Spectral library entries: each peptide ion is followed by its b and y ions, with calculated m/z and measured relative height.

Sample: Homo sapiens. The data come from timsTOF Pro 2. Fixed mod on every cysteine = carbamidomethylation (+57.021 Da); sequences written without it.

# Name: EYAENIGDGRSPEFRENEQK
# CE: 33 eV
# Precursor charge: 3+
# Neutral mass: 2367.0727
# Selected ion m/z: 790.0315
mz|Abund|ion
293.113|56|b(2)
475.738|47|y(7)^2
588.786|57|y(9)^2
607.236|22|b(5)
738.863|74|y(12)^2
796.377|32|y(13)^2
824.887|100|y(14)^2
892.368|33|b(8)
938.451|47|y(16)^2
1002.972|60|y(17)^2
1038.491|34|y(18)^2
1047.462|25|b(18)^2
1111.491|64|b(19)^2

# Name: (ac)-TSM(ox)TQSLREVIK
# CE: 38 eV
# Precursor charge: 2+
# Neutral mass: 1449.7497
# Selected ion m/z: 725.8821
mz|Abund|ion
260.197|66|y(2)
644.409|100|y(5)
694.271|64|b(6)
844.525|95|y(7)
963.456|36|b(8)
972.584|60|y(8)
1073.631|29|y(9)
1092.499|43|b(9)
1191.567|75|b(10)
1304.651|43|b(11)

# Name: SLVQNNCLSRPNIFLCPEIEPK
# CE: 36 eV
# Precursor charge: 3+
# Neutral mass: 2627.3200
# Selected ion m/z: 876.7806
mz|Abund|ion
244.166|35|y(2)
300.192|36|b(3)
428.250|83|b(4)
436.713|53|y(7)^2
542.293|31|b(5)
586.796|39|b(10)^2
656.336|67|b(6)
712.388|29|y(6)
728.879|73|y(12)^2
748.886|4|b(13)^2
806.929|50|y(13)^2
816.367|25|b(7)
822.420|38|b(14)^2
850.445|35|y(14)^2
872.418|46|y(7)
878.962|4|b(15)^2
906.987|37|y(15)^2
958.977|28|b(16)^2
985.502|25|y(8)
987.003|45|y(16)^2
1016.483|19|b(9)
1044.024|56|y(17)^2
1101.046|100|y(18)^2
1128.567|42|b(19)^2
1132.571|31|y(9)
1165.075|40|y(19)^2
1172.584|38|b(10)
1214.609|41|y(20)^2
1245.655|11|y(10)
1359.698|32|y(11)
1456.750|22|y(12)

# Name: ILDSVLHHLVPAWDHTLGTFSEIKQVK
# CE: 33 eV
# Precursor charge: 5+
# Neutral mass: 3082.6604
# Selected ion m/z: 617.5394
mz|Abund|ion
429.234|80|b(4)
502.335|75|y(4)
615.419|44|y(5)
744.414|100|y(13)^2
831.493|31|y(7)
915.505|46|b(8)
979.013|59|y(17)^2
1136.631|42|y(10)

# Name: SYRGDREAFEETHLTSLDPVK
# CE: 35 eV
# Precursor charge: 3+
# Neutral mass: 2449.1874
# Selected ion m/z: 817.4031
mz|Abund|ion
343.234|49|y(3)
721.321|98|b(12)^2
759.425|77|y(7)
846.392|86|b(14)^2
1054.488|73|b(18)^2
1110.615|46|y(10)
1152.548|100|b(20)^2

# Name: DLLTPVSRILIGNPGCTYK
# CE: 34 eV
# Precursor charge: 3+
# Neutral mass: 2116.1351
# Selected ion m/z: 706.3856
mz|Abund|ion
229.118|35|b(2)
342.202|47|b(3)
363.168|55|y(6)^2
411.224|34|y(3)
420.189|67|y(7)^2
443.250|37|b(4)
498.298|65|b(9)^2
554.840|52|b(10)^2
571.254|55|y(4)
628.276|21|y(5)
639.371|56|b(6)
696.377|58|y(12)^2
725.329|58|y(6)
789.427|51|y(14)^2
837.953|100|y(15)^2
839.372|12|y(7)
888.477|79|y(16)^2
896.393|53|y(8)
945.019|97|y(17)^2
995.588|34|b(9)
1009.477|33|y(9)
1108.672|11|b(10)
1122.561|40|y(10)
1278.778|38|b(12)